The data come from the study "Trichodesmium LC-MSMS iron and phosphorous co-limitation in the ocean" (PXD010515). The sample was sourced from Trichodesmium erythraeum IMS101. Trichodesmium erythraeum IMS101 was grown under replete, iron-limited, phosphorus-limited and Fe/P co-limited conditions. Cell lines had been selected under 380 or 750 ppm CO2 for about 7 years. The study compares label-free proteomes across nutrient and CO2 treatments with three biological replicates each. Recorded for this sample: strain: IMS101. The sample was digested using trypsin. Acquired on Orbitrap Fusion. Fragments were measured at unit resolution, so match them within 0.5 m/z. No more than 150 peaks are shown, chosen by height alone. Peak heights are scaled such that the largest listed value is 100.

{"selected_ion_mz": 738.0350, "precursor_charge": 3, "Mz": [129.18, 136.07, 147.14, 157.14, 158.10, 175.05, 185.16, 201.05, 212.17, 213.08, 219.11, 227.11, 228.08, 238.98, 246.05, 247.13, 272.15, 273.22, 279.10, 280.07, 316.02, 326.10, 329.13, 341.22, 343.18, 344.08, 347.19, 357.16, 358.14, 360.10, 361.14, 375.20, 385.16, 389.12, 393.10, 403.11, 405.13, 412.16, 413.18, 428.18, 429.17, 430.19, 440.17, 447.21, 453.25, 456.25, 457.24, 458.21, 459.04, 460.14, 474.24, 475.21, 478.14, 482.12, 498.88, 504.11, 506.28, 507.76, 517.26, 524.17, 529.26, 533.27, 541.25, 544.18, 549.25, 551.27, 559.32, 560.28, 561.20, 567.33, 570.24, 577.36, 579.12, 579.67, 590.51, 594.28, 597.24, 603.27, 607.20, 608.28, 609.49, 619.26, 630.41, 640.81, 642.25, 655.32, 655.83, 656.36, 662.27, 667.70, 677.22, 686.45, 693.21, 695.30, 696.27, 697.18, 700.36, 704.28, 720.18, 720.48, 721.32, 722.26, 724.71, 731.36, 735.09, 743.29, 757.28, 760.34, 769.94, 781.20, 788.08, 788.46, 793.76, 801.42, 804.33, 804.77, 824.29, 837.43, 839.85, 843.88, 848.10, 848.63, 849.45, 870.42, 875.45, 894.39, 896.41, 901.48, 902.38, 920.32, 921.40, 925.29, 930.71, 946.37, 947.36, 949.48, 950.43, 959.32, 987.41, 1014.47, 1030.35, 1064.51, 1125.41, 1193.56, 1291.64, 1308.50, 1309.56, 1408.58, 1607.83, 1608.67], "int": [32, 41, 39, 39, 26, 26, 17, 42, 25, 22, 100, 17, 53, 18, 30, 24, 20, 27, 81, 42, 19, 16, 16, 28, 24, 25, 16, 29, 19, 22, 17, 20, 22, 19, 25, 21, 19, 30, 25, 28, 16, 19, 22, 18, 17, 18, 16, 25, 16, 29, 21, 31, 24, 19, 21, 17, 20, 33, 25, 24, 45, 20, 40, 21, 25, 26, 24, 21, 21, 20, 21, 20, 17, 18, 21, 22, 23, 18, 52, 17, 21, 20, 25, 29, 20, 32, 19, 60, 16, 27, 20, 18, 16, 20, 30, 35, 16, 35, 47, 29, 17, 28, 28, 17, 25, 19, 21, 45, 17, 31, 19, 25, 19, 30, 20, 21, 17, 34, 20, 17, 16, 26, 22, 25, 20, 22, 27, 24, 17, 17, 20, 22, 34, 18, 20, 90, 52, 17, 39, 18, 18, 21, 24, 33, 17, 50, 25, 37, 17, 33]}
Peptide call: VFSSAIAEVDEN[Deamidated]TKLTETEK, 98%
Modifications: deamidation on N12
Elemental formula: C95H154N22O38
Calculated mass: 2211.0794 Da
Intensity explained: 19%
Cleavages seen: 11 of 19
Protein's organism: Trichodesmium erythraeum
Precursor neutral mass: 2211.083 Da
Peak identities:
ion	m/z
a2	219.11
y8	949.48
y8 M+1	950.43
y5	607.20
y11	1308.50
y6	720.18
y1	147.14
y12++	704.28
y10	1193.56
y8++	475.21
y16++	896.41
y11 M+1	1309.56
y10++	597.24
y3-NH3	360.10
y9	1064.51
y14++	804.77
b4-H2O or b8++	403.11
y4	506.28
y5 M+1	608.28